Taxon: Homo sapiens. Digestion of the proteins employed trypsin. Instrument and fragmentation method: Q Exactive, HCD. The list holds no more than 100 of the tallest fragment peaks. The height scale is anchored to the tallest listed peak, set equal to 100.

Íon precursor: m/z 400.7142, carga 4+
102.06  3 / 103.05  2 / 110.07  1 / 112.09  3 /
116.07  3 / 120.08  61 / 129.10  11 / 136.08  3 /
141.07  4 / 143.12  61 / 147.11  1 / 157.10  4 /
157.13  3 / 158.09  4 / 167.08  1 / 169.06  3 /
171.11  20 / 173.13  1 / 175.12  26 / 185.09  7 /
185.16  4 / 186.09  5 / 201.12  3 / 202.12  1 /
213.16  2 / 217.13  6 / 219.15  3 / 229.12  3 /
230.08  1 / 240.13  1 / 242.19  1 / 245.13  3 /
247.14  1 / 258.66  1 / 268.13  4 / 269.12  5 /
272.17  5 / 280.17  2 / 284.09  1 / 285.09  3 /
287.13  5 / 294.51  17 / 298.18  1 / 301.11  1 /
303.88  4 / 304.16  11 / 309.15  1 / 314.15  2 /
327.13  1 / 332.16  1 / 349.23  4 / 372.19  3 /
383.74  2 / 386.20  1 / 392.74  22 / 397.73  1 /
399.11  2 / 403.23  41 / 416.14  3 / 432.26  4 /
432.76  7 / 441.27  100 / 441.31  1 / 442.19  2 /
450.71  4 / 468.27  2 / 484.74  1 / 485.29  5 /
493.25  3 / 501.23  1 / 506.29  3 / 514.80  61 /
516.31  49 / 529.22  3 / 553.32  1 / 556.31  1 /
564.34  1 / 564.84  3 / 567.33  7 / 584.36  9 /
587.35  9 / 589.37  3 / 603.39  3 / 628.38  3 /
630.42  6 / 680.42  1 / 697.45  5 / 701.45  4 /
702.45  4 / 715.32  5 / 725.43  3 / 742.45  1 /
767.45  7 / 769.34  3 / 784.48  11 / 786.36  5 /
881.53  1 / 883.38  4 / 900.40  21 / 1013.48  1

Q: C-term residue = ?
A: Arginine, symbol R.

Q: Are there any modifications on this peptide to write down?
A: No modifications to list.

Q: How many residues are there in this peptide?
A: The peptide has 14 residues.

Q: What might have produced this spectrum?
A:
1) ANDDLKENIAIVER	confident

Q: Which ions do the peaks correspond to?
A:
102.06 → immonium E
112.09 → immonium R-NH3
158.09 → a2
169.06 → b2-NH3
175.12 → y1
186.09 → b2
202.12 → y3²⁺
258.66 → y4²⁺
284.09 → b3-NH3
287.13 → y2-NH3
301.11 → b3
304.16 → y2
372.19 → internal KEN
386.20 → y3-NH3
399.11 → b4-NH3
403.23 → y3
416.14 → b4
442.19 → b8-NH3²⁺
450.71 → b8²⁺
501.23 → a5
516.31 → y4
529.22 → b5
587.35 → y5
769.34 → b7-NH3
786.36 → b7
883.38 → b8-NH3
900.40 → b8
1013.48 → b9

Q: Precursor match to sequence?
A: The error is +0.8 ppm, given a calculated m/z of 400.7139.

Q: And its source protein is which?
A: Myosin-6 (MYH6, P13533), residues 1665 to 1678 (other genes whose proteins hold it: 1).

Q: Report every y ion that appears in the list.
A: y1, y2, y3, y4 and y5.

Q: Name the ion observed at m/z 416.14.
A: For m/z 416.14, the assignment is b4: the first 4 residues (ANDD), charge 1+.